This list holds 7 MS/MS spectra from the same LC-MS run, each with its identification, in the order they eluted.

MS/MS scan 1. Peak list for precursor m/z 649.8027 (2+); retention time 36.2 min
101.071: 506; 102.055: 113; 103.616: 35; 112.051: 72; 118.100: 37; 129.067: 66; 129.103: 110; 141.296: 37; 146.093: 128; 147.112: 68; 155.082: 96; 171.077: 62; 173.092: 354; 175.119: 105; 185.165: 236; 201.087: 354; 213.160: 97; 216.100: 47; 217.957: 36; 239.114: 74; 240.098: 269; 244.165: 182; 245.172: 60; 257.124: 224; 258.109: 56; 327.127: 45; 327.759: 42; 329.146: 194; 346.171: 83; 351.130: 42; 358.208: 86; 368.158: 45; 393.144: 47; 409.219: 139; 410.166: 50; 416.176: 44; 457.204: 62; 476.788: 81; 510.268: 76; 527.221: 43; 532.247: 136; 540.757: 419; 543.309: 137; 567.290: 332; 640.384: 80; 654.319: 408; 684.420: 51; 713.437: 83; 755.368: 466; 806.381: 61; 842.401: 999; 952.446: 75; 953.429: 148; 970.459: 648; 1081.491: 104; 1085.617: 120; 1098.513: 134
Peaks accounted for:
- y1, 175.119
- y3, 409.219
- y4, 510.268
- y5, 567.290
- y6, 654.319
- y7, 755.368
- y8, 842.401
- y9, 970.459
- y10, 1098.513
- b2, 201.087
- b3, 329.146
- b4, 457.204
- y9-H2O, 952.446
- y9-NH3, 953.429
- y10-NH3, 1081.491
- y10-H2O^2+, 540.757
- a2, 173.092
- internal QS, 216.100
- internal EQ-H2O, 240.098
- internal QQ, 257.124
- internal EQ, 258.109
- immonium Q, 101.071
- immonium E, 102.055
Proposed sequence: AEQQSTSGTSFR - 99%
Error: +0.8 ppm
Source protein: Formimidoylglutamase (hutG, P63570)
Measured neutral mass: 1297.591 Da
Order taken from the database: A1-E2, S10-F11

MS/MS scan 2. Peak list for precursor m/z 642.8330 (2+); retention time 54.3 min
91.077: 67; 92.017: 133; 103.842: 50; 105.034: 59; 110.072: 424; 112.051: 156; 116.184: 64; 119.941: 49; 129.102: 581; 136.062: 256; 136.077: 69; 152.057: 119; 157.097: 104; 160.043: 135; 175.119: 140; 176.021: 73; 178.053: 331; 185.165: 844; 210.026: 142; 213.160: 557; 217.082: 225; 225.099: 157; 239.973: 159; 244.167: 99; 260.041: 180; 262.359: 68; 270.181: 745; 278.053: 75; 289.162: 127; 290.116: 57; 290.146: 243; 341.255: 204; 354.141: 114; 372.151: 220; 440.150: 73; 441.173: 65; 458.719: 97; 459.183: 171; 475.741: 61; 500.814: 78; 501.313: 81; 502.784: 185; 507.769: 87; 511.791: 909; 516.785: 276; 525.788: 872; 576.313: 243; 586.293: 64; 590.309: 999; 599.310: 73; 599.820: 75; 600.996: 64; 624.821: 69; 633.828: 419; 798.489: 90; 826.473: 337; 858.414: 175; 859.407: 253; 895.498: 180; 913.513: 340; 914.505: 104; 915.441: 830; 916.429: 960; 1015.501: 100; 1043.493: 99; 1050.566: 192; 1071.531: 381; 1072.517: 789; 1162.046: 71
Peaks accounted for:
- y3, 372.151
- y4, 459.183
- y10^2+, 586.293
- b7, 826.473
- b8, 913.513
- b9, 1050.566
- b9^2+, 525.788
- b10^2+, 590.309
- y2-H2O, 217.082
- y3-H2O, 354.141
- y4-H2O, 441.173
- b8-H2O, 895.498
- b9-H2O^2+, 516.785
- a7, 798.489
- precursor-H2O^2+, 633.828
- immonium H, 110.072
Proposed sequence: IKEREAVSHES - 99%
Error: +3.5 ppm
Source protein: Probable quinol oxidase subunit 1 (qoxB, Q99V37)
Measured neutral mass: 1283.651 Da
Order taken from the database: K2-V7

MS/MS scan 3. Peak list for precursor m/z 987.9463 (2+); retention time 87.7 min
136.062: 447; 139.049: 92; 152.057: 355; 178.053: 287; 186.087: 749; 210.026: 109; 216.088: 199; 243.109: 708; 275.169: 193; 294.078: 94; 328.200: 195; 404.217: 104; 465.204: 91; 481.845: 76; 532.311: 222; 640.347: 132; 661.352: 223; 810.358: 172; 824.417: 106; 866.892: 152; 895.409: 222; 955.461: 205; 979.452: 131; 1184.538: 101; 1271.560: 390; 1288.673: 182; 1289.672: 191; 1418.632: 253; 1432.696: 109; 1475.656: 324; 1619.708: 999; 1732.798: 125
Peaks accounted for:
- y3, 275.169
- y4, 404.217
- y5, 532.311
- y6, 661.352
- y7, 824.417
- y8, 955.461
- y10, 1184.538
- y11, 1271.560
- y12, 1418.632
- y13, 1475.656
- y15, 1619.708
- y15^2+, 810.358
- y16, 1732.798
- y16^2+, 866.892
- y17^2+, 895.409
- b2, 186.087
- b3, 243.109
- precursor-NH3^2+, 979.452
Proposed sequence: NAGIGSGFSNDMYEKEGAK - 99%
Error: -0.4 ppm
Source protein: Alanine dehydrogenase 1 (ald1, P63478)
Measured neutral mass: 1973.878 Da
Order taken from the database: N1-A2, G5-S6, N10-D11, G17-K19

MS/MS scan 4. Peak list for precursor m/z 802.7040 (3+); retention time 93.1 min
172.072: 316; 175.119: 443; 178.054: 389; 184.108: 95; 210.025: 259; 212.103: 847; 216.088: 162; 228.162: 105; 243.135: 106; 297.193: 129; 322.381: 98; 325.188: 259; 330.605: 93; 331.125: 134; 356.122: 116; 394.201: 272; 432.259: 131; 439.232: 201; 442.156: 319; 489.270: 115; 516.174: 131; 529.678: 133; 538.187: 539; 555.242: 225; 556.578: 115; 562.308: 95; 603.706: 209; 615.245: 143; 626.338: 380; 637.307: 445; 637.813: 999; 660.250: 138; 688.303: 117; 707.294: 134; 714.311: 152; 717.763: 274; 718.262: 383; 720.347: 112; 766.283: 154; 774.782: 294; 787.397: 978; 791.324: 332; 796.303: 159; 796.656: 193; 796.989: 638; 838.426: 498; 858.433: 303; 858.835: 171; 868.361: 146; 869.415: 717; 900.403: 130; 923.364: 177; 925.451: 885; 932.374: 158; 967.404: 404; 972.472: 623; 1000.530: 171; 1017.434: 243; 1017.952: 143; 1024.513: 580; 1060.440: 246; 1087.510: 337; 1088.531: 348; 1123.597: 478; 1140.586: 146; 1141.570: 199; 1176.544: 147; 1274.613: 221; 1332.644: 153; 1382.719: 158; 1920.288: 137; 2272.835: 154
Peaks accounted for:
- y1, 175.119
- y4, 432.259
- y5, 489.270
- y6, 626.338
- y8, 838.426
- y9, 925.451
- y10, 1024.513
- y11, 1123.597
- y16^2+, 869.415
- y20^2+, 1088.531
- b4, 442.156
- b5, 555.242
- internal PNI, 325.188
- internal PNIN, 439.232
- internal PEEC(+57.02), 516.174
- internal PEEC(+57.02)V, 615.245
- internal PEEC(+57.02)VV, 714.311
Proposed sequence: DDPNINPEEC(+57.02)VVVSPDHGGVTR - 99%
Error: -0.7 ppm
Source protein: Ribose-phosphate pyrophosphokinase (prs, P65236)
Measured neutral mass: 2405.090 Da
Order taken from the database: P3-N4, P7-V11, P15-D16, G19-T21

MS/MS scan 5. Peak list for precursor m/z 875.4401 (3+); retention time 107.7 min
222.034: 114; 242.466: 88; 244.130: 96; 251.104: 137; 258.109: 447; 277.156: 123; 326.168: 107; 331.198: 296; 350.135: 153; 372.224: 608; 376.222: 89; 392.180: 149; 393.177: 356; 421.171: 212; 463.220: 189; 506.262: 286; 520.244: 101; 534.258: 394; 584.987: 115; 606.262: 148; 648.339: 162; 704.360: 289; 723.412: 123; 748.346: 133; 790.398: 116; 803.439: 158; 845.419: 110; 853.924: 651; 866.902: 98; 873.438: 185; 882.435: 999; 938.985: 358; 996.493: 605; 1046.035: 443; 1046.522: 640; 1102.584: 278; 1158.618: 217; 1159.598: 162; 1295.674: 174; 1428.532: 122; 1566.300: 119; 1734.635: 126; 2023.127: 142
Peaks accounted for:
- y3, 372.224
- y7, 704.360
- y8, 803.439
- y12, 1158.618
- y13, 1295.674
- y13^2+, 648.339
- y18^2+, 853.924
- y19^2+, 882.435
- y20^2+, 938.985
- y21^2+, 996.493
- y22^2+, 1046.035
- y23^2+, 1102.584
- b3, 258.109
- b4, 421.171
- b5, 534.258
- b7, 748.346
- y18-NH3^2+, 845.419
- y19-H2O^2+, 873.438
- a4, 393.177
- a5, 506.262
- internal YL, 277.156
- internal ADY, 350.135
- internal YLV, 376.222
- internal DYL, 392.180
- internal ADYL, 463.220
Proposed sequence: AADYLVDIGPGAGEHGGQIVSSGTPQK - 90%
Error: +4.1 ppm
Source protein: UvrABC system protein A (uvrA, P63382)
Measured neutral mass: 2623.298 Da
Order taken from the database: A1-D3, P10-E14, G16-I19, S21-T24, P25-K27

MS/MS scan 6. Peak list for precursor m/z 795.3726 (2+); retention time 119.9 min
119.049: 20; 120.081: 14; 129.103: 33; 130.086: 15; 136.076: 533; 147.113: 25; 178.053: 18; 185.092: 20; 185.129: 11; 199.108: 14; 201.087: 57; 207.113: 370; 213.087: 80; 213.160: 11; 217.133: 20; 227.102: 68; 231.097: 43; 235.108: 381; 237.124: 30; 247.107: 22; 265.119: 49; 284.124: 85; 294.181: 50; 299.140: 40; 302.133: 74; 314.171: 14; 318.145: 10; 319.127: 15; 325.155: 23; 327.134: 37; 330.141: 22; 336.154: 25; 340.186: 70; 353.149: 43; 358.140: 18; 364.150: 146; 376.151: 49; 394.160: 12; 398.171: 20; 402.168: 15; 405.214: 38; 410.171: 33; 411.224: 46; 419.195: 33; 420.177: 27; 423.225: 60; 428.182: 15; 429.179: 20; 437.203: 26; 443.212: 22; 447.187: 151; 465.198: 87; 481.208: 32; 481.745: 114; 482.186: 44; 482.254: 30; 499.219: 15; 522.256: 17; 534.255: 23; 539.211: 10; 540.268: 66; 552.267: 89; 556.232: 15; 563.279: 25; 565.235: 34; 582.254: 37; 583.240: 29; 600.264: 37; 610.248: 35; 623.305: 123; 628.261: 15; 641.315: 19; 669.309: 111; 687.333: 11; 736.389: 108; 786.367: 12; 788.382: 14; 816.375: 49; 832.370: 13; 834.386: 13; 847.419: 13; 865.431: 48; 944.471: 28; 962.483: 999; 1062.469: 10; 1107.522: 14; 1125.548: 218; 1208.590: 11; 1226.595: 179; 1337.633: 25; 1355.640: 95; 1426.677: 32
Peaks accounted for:
- y1, 147.113
- y2, 294.181
- y3, 423.225
- y4, 552.267
- y5, 623.305
- y6, 736.389
- y7, 865.431
- y8, 962.483
- y8^2+, 481.745
- y9, 1125.548
- y9^2+, 563.279
- y10, 1226.595
- y11, 1355.640
- y12, 1426.677
- b2, 235.108
- b3, 364.150
- b4, 465.198
- b5, 628.261
- y1-H2O, 129.103
- y1-NH3, 130.086
- y3-H2O, 405.214
- y4-H2O, 534.255
- y7-H2O, 847.419
- y8-H2O, 944.471
- y10-H2O, 1208.590
- y11-H2O, 1337.633
- b4-H2O, 447.187
- b5-H2O, 610.248
- a2, 207.113
- a3, 336.154
- a4, 437.203
- a5, 600.264
- precursor-H2O^2+, 786.367
- internal LA, 185.129
- internal PE-CO, 199.108
- internal AE, 201.087
- internal ET-H2O, 213.087
- internal PE, 227.102
- internal ET, 231.097
- internal TY-CO, 237.124
- internal TY-H2O, 247.107
- internal TY, 265.119
- internal AET-H2O, 284.124
- internal AET, 302.133
- internal ELA, 314.171
- internal PEL, 340.186
- internal ETY-H2O, 376.151
- internal ETY, 394.160
- internal PELA, 411.224
- internal ELAE, 443.212
- internal PELAE, 540.268
- internal PELAEE, 669.309
- immonium F, 120.081
- immonium Y, 136.076
Proposed sequence: YAETYPELAEEFK - 99%
Error: +0.6 ppm
Source protein: Transketolase (tkt, P66962)
Measured neutral mass: 1588.731 Da
Order taken from the database: none

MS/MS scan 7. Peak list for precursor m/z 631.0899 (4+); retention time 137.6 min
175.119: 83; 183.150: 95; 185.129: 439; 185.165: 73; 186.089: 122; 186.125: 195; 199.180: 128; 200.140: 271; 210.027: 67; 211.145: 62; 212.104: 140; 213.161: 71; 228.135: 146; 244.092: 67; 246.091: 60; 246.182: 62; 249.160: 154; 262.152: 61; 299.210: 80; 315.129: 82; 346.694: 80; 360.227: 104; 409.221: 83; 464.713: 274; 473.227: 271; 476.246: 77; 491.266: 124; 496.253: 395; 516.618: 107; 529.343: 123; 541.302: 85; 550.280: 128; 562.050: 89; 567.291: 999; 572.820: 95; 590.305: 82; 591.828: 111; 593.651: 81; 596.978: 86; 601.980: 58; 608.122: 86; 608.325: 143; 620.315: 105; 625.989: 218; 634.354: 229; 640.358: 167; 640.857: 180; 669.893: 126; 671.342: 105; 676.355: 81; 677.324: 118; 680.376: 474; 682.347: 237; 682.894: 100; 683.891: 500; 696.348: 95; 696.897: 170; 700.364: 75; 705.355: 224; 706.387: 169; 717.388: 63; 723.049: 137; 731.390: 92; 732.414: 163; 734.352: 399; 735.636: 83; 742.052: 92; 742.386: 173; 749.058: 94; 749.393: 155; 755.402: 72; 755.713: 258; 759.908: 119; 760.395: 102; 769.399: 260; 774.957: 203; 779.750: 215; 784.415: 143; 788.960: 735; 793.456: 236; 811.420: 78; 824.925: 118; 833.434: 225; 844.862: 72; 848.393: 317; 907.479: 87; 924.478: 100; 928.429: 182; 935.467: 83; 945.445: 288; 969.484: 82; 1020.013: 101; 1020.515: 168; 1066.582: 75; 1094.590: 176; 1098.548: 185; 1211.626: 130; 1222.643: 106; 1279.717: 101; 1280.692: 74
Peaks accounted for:
- y2, 246.182
- y3, 360.227
- y4, 491.266
- y5, 620.315
- y6, 677.324
- y7, 734.352
- y8, 848.393
- y9, 945.445
- y9^2+, 473.227
- y19^2+, 1020.013
- y20^3+, 723.049
- y21^3+, 742.052
- y22^3+, 779.750
- b2, 185.129
- b12^2+, 634.354
- b13^2+, 683.891
- b14^2+, 732.414
- b15^2+, 788.960
- y9-NH3, 928.429
- y9-NH3^2+, 464.713
- y15-NH3^2+, 811.420
- b11-NH3, 1094.590
- internal GGE, 244.092
- internal IGK, 299.210
- y21^3+ isotope, 742.386
- y19^2+ isotope, 1020.515
Proposed sequence: ALIGKGLDDEVRVPLPNGGEMNVK - 99%
Error: -2.6 ppm
Source protein: Transcription elongation factor GreA (greA, P64283)
Measured neutral mass: 2520.330 Da
Order taken from the database: A1-L2, G6-R12, V23-K24

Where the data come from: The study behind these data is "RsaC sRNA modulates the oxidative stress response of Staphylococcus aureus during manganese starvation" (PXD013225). The sample analysed here came from Staphylococcus aureus. The study examines how the atypical small RNA RsaC of Staphylococcus aureus controls the oxidative stress response, manganese import and nutritional immunity. Label-free proteomics compared cytoplasmic proteins of tested strains grown for 6 h in BHI or in manganese-depleted (chelex-treated) BHI with or without added MnCl2. Cytoplasmic protein extracts from cells grown 6 h, trypsin digestion, label-free spectral count nanoLC-MS/MS (TripleTOF 5600 or Q Exactive), in triplicate. Sample conditions: material: cytoplasmic proteins; method: label-free nanoLC-MS/MS. Enzyme: trypsin.